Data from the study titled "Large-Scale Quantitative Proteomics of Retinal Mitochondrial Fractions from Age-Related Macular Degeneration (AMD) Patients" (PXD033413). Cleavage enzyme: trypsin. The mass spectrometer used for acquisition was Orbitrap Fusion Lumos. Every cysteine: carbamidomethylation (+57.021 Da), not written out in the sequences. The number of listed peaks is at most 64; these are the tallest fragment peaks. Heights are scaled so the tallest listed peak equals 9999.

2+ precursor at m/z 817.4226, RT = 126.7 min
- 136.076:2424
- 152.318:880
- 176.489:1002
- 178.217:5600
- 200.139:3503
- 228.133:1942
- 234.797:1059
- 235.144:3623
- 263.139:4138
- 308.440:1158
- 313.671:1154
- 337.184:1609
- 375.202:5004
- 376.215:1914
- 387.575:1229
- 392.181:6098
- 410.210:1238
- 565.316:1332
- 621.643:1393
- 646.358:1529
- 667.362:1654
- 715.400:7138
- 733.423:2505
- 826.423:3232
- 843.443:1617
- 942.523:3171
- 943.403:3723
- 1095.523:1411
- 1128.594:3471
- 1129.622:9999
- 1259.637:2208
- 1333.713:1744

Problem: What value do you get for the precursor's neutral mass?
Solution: Neutral mass: 1632.831 Da; formula: (m/z − 1.00728) × 2.

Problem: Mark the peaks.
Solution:
y3: 376.22
y6: 715.40
y7: 843.44
y8: 942.52
y9: 1128.59
y10: 1259.64
b2: 228.13
b3: 375.20
y7-NH3: 826.42
a2: 200.14

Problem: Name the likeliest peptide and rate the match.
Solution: NLFMWVQPEITQK, probability 0.99

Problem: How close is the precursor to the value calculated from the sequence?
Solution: Theoretical m/z = 817.4240, thus error = -1.7 ppm.